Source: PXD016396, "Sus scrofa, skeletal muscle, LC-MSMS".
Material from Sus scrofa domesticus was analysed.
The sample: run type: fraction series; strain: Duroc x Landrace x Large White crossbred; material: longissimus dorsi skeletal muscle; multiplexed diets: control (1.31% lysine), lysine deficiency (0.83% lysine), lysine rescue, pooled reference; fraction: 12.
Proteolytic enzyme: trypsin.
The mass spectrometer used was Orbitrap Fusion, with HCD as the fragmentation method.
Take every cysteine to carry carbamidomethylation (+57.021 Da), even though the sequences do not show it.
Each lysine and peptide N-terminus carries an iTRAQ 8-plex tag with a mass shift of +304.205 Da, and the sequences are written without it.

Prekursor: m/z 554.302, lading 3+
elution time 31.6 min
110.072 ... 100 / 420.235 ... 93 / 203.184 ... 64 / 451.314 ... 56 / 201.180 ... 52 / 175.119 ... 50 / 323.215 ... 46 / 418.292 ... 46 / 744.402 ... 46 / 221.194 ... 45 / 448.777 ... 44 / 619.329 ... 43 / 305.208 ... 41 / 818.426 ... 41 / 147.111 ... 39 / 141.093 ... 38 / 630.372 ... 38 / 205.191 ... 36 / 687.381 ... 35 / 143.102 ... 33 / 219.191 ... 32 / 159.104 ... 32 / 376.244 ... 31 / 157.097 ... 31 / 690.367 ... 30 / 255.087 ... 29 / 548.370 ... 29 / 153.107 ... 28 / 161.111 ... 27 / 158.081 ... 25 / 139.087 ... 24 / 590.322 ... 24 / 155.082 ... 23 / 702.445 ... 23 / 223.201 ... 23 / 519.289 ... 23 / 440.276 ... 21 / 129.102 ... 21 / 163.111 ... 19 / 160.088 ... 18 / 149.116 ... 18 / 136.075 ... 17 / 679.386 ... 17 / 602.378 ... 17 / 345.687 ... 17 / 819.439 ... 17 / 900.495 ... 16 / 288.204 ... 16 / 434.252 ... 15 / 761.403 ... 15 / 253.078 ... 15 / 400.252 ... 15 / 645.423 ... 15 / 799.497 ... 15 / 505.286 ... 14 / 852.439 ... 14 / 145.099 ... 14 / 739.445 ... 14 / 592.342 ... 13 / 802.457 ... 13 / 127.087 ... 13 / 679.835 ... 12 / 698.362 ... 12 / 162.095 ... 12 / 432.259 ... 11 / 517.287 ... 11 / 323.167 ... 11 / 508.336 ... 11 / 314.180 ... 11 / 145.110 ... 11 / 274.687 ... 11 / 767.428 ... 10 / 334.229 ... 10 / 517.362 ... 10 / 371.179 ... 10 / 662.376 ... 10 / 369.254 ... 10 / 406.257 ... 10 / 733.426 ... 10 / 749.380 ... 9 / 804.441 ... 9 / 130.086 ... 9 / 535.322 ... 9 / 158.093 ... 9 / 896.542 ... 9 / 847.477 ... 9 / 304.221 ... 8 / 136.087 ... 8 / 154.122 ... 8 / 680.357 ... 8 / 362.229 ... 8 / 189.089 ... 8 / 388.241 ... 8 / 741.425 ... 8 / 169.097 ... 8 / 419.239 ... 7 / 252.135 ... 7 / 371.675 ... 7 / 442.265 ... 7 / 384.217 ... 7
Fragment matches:
158.093  y1-NH3
175.119  y1
305.208  cleaved tag
376.244  b1
432.259  y4
505.286  b2
519.289  y5
590.322  y6
619.329  b3
662.376  a4
687.381  y7
690.367  b4
744.402  y8
761.403  b5
818.426  b6
900.495  y10
Ranked matches:
1) AENAAGVGPASGISR (prob. 99%)
Modifications: only the fixed ones
Formula: C62[13C]7H117N22[15N]O24
Explained intensity: 20%
Cleavages seen: 12 of 14
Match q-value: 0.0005
Observed mass: 1659.884 Da
Peptide ends: one end was not made by the enzyme